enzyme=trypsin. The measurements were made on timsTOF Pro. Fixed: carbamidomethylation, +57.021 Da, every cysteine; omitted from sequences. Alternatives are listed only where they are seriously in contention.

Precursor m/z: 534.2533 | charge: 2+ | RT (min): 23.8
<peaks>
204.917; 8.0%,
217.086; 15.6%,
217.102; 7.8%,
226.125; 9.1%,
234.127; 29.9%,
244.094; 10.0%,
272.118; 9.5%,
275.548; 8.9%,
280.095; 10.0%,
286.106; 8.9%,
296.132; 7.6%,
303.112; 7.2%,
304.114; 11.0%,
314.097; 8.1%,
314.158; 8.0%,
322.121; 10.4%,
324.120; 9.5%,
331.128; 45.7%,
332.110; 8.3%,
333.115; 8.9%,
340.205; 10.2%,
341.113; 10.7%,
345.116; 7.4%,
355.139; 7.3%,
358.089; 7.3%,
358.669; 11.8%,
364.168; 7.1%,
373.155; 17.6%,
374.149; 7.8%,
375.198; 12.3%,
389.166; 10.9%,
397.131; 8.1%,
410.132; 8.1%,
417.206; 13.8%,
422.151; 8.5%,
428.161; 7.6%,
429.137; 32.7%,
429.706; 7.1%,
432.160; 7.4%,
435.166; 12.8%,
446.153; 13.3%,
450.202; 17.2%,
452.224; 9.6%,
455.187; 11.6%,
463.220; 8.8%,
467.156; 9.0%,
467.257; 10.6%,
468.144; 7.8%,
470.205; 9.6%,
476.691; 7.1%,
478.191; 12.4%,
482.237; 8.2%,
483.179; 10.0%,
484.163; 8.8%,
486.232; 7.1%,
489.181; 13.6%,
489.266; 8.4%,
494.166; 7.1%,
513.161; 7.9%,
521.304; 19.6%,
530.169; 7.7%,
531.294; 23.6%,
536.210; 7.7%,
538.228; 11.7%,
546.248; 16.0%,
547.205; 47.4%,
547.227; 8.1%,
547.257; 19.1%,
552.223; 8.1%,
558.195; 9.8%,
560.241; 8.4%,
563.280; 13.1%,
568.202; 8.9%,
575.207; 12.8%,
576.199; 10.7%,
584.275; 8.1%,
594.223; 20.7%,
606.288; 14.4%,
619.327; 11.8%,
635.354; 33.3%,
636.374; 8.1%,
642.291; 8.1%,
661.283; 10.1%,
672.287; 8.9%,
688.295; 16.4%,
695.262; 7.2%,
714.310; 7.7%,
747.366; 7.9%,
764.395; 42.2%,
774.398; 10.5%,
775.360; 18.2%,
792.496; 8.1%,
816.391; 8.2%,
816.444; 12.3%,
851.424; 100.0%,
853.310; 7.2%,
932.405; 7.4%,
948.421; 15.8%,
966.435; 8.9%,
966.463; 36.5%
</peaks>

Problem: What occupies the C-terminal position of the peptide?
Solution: Lysine, symbol K.

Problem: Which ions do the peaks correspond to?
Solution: y4 = 521.304, y5 +N = 635.354, y6 +E = 764.395, y7 +S = 851.424, y8 +D = 966.463, b2 +TD = 217.086, b3 +S = 304.114, b5 +EN = 547.205, y6-17 = 747.366, y7-18(2+) = 417.206, b3-18 = 286.106, b5-17 = 530.169, internal-DSE-18 = 314.097, internal-SEN = 331.128, internal-DSE = 332.110, internal-DSEN = 446.153, internal-SENF = 478.191

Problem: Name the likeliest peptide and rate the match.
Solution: TDSENFLNK (prob. 98%)

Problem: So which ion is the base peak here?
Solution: You are looking at y7 at m/z 851.424, which corresponds to the last 7 residues (SENFLNK), charge 1+.

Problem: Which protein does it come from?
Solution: Complement component c3b, tandem duplicate 2 (LOC116065646, A0A8C9XMR8, Sander lucioperca), residues 1640 to 1648.